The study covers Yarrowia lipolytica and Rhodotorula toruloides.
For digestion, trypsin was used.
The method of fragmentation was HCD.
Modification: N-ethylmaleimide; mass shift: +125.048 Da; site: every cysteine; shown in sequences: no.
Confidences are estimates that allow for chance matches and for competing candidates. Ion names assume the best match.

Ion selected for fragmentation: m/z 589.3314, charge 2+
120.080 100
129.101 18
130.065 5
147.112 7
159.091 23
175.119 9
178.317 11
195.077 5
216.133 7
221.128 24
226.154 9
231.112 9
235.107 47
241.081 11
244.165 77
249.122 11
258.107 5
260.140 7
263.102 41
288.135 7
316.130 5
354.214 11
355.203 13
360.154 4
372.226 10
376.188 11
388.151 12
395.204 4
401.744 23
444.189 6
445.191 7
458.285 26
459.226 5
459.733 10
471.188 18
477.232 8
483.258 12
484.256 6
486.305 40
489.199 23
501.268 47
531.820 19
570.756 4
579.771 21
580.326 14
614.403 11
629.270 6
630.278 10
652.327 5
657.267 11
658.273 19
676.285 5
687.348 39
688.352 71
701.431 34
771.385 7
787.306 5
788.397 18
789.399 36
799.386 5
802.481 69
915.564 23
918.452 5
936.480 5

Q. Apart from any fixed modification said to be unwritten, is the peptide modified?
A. No modifications to list.

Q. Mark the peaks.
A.
  120.080 imm(F)
  802.481 y7
  235.107 a2
  263.102 b2
  486.305 y4
  701.431 y6
  458.285 y8(2+)
  401.744 y7(2+)
  915.564 y8
  531.820 y9(2+)
  580.326 prec-H2O(2+)
  376.188 b3
  614.403 y5
  372.226 y3-NH3
  175.119 y1
  226.154 KP internal
  477.232 b4
  216.133 SK internal
  459.226 b4-H2O

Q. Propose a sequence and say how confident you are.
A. DFLTSKPTLR
Chance of being right: 99%
Other possibilities: nothing close

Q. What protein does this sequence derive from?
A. RHTO0S09e05138g1_1 (RHTO0S_09e05138g, A0A061BC52, Rhodotorula toruloides), residues 3286 to 3295; the same sequence is also encoded elsewhere (other genes: 2).

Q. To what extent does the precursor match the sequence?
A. We calculate m/z 589.3324, so the error is -1.7 ppm.

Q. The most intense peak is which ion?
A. Peak at m/z 120.080, assigned imm(F): the immonium ion of phenylalanine.

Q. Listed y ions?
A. y1, y4, y5, y6, y7, y8 and y9.